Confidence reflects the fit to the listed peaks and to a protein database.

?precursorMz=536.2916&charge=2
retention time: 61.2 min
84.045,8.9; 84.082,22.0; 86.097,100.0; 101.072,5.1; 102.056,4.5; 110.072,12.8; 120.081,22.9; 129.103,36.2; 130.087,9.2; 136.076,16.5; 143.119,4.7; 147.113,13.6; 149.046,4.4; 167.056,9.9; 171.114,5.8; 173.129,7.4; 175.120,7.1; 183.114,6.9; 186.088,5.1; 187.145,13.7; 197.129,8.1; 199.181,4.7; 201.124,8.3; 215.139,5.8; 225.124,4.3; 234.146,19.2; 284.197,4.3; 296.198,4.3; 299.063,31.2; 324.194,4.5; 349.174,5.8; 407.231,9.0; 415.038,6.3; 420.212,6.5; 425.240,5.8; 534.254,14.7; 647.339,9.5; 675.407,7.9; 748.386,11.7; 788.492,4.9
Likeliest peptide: (pyro)-QLVTLNADSK
Est. probability: 99%
Modified residues: cyclisation to pyroglutamate on the N-terminus
Elemental formula: C46H78N12O17
Calculated monoisotopic mass: 1070.5608 Da
Precursor error: +7.3 ppm
Cleavages seen: 8 of 9
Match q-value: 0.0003
Order taken from the database: Q1-L2
Ions assigned: a1+ at 84.045, K-NH3 immonium at 84.082, L/I immonium at 86.097, Q immonium at 101.072, y1-H2O+ at 129.103, y1-NH3+ at 130.087, y1+ at 147.113, internal VT-CO at 173.129, internal VT-H2O at 183.114, internal NA at 186.088, internal TL-CO at 187.145, a2+ at 197.129, internal VT at 201.124, internal TL at 215.139, b2+ at 225.124, y2+ at 234.146, a3+ at 296.198, b3+ at 324.194, y3+ at 349.174, b4-H2O+ at 407.231, y4+ at 420.212, b4+ at 425.240, y5+ at 534.254, y6+ at 647.339, y7+ at 748.386

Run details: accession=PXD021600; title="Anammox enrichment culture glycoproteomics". Species listed for the study: Candidatus Kuenenia stuttgartensis and Candidatus Brocadia sapporoensis. Sample details: material: enrichment culture biomass. Protease for the digest: trypsin. Fragmentation was carried out by HCD, with Q Exactive as the instrument.